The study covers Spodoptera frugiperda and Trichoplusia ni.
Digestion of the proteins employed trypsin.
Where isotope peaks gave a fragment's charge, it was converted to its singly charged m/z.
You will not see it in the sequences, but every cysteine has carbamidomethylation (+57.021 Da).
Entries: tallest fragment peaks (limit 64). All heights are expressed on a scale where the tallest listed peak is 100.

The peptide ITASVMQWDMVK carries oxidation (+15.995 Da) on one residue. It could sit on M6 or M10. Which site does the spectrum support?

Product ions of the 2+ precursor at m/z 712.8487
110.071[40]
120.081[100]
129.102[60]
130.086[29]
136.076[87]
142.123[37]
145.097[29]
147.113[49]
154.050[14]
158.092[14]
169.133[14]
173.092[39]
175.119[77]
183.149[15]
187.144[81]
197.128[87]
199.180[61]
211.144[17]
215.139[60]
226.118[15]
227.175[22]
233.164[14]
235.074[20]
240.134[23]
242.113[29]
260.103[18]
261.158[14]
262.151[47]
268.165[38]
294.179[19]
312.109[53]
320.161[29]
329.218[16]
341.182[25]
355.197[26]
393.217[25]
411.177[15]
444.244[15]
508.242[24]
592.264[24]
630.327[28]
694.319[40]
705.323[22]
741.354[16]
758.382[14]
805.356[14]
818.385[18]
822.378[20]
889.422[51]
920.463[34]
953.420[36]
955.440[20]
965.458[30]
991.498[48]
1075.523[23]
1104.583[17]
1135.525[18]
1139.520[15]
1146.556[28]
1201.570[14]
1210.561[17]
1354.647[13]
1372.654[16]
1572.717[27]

The modification lies on M10, hence ITASVMQWDM[Oxidation]VK. It is M10, and not M6, that fits y3 at 393.217, y4 at 508.242 and y5 at 694.319.

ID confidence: near certain, 99%
Peak annotations:
129.102 → y1-H2O
130.086 → y1-NH3
147.113 → y1
187.144 → a2
197.128 → b2-H2O
215.139 → b2
268.165 → b3-H2O
329.218 → y3-CH4SO
355.197 → b4-H2O
393.217 → y3
444.244 → y4-CH4SO
508.242 → y4
630.327 → y5-CH4SO
694.319 → y5
758.382 → y6-CH4SO
805.356 → y6-NH3
822.378 → y6
889.422 → y7-CH4SO
953.420 → y7
1075.523 → y9-CH4SO
1139.520 → y9
1146.556 → y10-CH4SO
1210.561 → y10